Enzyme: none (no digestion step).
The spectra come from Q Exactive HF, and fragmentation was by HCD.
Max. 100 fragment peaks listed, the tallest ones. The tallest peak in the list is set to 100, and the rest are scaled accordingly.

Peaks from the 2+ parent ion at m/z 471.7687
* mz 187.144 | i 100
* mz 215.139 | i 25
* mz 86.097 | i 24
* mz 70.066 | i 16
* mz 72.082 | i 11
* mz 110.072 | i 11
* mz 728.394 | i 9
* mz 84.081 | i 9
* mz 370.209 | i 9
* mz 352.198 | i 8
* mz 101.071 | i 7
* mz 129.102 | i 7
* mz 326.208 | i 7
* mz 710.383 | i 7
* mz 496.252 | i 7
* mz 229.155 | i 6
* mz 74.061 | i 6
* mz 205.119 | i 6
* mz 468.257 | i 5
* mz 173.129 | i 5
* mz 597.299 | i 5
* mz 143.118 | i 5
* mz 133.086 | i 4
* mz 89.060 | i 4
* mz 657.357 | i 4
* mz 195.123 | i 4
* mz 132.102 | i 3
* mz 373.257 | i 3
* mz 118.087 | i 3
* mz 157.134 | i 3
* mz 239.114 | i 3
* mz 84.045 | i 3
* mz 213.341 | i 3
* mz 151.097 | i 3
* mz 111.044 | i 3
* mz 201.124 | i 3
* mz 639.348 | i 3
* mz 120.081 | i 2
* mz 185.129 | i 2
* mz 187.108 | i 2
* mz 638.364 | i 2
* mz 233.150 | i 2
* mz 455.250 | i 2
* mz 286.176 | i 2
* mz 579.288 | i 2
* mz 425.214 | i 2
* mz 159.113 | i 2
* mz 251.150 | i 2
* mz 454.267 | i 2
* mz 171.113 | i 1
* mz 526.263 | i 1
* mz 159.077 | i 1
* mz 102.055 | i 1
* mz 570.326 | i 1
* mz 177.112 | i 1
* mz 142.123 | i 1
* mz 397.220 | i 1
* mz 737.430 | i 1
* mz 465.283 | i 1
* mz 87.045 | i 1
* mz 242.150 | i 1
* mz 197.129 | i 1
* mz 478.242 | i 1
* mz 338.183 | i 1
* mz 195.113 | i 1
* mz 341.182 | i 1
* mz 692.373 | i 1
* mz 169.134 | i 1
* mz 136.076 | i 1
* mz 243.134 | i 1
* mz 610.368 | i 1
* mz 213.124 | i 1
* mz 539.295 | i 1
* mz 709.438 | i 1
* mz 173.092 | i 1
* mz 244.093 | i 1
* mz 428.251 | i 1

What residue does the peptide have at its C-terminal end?
Leucine or isoleucine, i.e. L/I.

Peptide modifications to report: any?
None to report.

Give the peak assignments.
y1 at 132.102, y2 at 233.150, y3 at 370.209, y4²⁺ at 242.150, y5 at 570.326, y6 at 657.357, y7 at 728.394, b2 at 215.139, b3 at 286.176, b7 at 710.383, y3-H2O at 352.198, y4-H2O at 465.283, y6-H2O at 639.348, b2-H2O at 197.129, b7-H2O at 692.373, a1 at 74.061, a2 at 187.144, int(LA-CO) at 157.134, int(AS) at 159.077, int(SL-CO) at 173.129, int(LA) at 185.129, int(SL) at 201.124, int(HT) at 239.114, int(LH) at 251.150, int(SLH) at 338.183, int(SSLH) at 425.214, imm. L/I at 86.097, imm. H at 110.072

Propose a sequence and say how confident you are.
* TLASSLHTL | firm

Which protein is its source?
Leucine-rich repeat-containing protein 41 (LRRC41, Q15345), residues 190 to 198.

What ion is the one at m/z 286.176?
The ion observed at m/z 286.176 is b3. It represents the first 3 residues (TLA), charge 1+.

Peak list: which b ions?
b2, b3 and b7.